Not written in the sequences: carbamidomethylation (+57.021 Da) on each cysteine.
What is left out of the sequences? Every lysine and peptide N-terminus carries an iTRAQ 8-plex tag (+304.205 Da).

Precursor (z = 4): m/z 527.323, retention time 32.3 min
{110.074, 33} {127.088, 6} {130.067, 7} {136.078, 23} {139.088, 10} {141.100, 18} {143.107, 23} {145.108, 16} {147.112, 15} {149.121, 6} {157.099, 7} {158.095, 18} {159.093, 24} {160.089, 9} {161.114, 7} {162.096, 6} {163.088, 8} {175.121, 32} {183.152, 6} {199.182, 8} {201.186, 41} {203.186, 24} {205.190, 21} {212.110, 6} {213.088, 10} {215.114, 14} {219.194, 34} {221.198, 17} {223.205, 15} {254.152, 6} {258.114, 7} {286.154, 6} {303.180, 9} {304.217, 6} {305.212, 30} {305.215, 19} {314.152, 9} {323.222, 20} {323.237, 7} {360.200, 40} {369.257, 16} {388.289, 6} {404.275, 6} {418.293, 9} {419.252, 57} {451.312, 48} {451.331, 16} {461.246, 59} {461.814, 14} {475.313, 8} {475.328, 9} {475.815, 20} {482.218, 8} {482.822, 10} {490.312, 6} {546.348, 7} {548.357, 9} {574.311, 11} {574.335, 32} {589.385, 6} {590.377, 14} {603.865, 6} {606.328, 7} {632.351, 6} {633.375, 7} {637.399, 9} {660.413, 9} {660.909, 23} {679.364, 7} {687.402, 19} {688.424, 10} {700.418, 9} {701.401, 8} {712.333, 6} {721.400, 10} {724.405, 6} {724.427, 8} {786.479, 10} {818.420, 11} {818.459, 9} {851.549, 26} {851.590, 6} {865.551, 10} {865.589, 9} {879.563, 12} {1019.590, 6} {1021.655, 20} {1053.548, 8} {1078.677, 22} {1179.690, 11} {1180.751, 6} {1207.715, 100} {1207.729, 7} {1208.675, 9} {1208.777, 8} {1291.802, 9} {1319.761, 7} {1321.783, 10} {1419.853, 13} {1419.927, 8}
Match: KNVAGEIVLITGAGR (0.99)
Modified residues: only the fixed ones; Calculated mass: 2105.2782 Da; Backbone bonds with an ion: 13 of 14; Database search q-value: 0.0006; Protein's organism: Felis catus; Observed mass: 2105.263 Da
Identified fragments:
y1 +R 175.121
y3 +AG 303.180
y4 +G 360.200
y5 +T 461.246
y6 +I 574.335
y7 +L 687.402
y8 +V 786.479
b1++ +K 369.257
b2 +N 851.549
b3++ +V 475.815
b4 +A 1021.655
b5 +G 1078.677
b6 +E 1207.729
b7++ +I 660.909
b8 +V 1419.853
y1-NH3 158.095
y2-NH3 215.114
y3-NH3 286.154
b11-NH3++ 865.551
cleaved tag 305.212

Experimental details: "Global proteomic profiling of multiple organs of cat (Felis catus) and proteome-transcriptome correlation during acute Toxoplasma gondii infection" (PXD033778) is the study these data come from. The sample comes from Felis catus. The sample: time: 7 days post-infection. Proteolysis was carried out with trypsin. MS instrument: TripleTOF 5600.